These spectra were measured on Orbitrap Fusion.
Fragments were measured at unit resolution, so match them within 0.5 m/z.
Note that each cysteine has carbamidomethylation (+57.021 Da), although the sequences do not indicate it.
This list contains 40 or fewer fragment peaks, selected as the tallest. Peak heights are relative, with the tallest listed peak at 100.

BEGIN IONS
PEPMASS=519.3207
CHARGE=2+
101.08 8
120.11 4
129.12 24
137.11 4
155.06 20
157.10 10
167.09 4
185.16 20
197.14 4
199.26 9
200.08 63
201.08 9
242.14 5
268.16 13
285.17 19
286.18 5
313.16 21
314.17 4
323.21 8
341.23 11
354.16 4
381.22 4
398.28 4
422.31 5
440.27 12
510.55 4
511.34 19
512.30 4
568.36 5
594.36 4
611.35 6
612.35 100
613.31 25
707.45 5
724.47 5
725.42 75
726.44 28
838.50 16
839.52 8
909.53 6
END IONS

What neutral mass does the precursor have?
First m/z − 1.00728, then × 2: 1036.627 Da.

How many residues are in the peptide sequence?
11 amino acid residues.

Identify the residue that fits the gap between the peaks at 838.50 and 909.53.
Spacing 71.03 -> alanine (A), residue mass 71.04.

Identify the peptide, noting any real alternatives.
GAALITAVGVR[Label:13C(6)15N(4)]
Estimated probability: 99%

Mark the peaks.
ion	m/z
a2	101.08
b2	129.12
y1-H2O	167.09
y1	185.16
b3	200.08
a4	285.17
b4	313.16
y3-H2O	323.21
y3	341.23
y7-H2O^2	354.16
a5	398.28
y4-H2O	422.31
y4	440.27
y5	511.34
y5 isotope	512.30
y6-H2O	594.36
y6	612.35
y6 isotope	613.31
y7-H2O	707.45
y7	725.42
y7 isotope	726.44
y8	838.50
y8 isotope	839.52
y9	909.53

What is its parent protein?
Hexokinase-1 (HK1, P19367), residues 900 to 910.